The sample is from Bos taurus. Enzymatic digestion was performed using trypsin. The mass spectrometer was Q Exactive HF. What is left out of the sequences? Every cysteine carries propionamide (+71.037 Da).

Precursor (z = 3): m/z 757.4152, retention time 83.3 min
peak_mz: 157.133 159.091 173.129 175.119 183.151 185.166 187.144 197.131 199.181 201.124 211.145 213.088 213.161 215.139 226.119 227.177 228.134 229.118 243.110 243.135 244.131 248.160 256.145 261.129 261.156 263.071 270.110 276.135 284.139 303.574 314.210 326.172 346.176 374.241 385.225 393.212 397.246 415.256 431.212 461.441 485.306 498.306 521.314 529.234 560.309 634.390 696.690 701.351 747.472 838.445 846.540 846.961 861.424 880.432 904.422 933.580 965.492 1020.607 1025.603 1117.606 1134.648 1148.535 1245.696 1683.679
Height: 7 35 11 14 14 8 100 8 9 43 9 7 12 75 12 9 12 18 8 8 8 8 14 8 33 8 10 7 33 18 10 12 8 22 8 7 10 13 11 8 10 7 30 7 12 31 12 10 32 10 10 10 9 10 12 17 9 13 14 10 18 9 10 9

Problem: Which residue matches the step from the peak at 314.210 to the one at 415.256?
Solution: The match is threonine (T): gap 101.046, residue mass 101.048.

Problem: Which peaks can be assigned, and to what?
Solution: 159.091 imm. W; 173.129 VT-CO internal; 185.166 IV-CO internal; 187.144 a2; 197.131 b2-H2O; 199.181 IL-CO internal; 201.124 VT internal; 213.161 IV internal; 215.139 b2; 227.177 IL internal; 228.134 LN internal; 243.110 QN internal; 244.131 y2-NH3; 256.145 PW-CO internal; 261.156 y2; 276.135 FQ internal; 284.139 PW internal; 314.210 b3; 374.241 y3; 397.246 b4-H2O; 415.256 b4; 521.314 y4; 560.309 b5-H2O; 634.390 y5; 747.472 y6; 838.445 y14-NH3 2+; 846.540 y7; 846.961 y14 2+; 933.580 y8; 1020.607 y9; 1117.606 y10-NH3; 1134.648 y10; 1245.696 y11-NH3

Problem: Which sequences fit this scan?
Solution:
  TIVTYPWFQNSSVILFLNK | very high, 99%

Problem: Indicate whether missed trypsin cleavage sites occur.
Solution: No.